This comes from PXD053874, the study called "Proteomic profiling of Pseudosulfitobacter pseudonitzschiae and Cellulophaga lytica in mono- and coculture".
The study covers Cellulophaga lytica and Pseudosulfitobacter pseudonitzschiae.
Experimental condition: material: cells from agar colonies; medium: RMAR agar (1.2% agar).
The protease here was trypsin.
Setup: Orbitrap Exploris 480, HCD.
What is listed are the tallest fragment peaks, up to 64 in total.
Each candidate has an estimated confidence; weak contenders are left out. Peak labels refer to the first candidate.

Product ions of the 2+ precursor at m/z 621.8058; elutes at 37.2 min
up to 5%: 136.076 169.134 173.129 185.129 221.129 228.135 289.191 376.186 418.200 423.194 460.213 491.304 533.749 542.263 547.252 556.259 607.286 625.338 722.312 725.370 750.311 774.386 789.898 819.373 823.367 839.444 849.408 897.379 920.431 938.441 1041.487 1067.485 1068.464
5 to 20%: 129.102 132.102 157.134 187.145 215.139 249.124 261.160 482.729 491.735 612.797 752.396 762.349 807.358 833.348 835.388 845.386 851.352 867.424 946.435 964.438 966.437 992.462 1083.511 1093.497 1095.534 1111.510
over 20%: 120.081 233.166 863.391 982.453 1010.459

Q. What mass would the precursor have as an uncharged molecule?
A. 1241.597 Da, from (m/z − 1.00728) × 2.

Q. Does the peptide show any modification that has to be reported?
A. No modifications to list.

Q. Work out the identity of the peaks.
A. y1+ +L = 132.102; y6+ = 752.396; y7+ +D = 867.424; y8+ +D = 982.453; y8++ = 491.735; y9+ +L = 1095.534; b2+ +FL = 261.160; b3+ +D = 376.186; b6+ +DRD = 762.349; b7+ +T = 863.391; b8+ +F = 1010.459; b9+ +T = 1111.510; b9++ = 556.259; y2-H2O+ = 215.139; y7-H2O+ = 849.408; y8-H2O+ = 964.438; y8-H2O++ = 482.729; b7-H2O+ = 845.386; b7-H2O++ = 423.194; b8-H2O+ = 992.462; b9-H2O+ = 1093.497; b9-H2O++ = 547.252; a2+ = 233.166; a9+ = 1083.511; parent-H2O++ = 612.797; int. TF-CO = 221.129; int. TF = 249.124; immonium F = 120.081

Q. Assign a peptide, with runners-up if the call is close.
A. FLDDRDTFTL [0.99]

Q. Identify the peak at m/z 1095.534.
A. Identity of m/z 1095.534: y9+ - the last 9 residues (LDDRDTFTL), charge 1+.

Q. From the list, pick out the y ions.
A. y1, y6, y7, y8 and y9.

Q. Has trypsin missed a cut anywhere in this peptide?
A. 1 missed, following R5.

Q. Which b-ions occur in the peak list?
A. b2, b3, b6, b7, b8 and b9.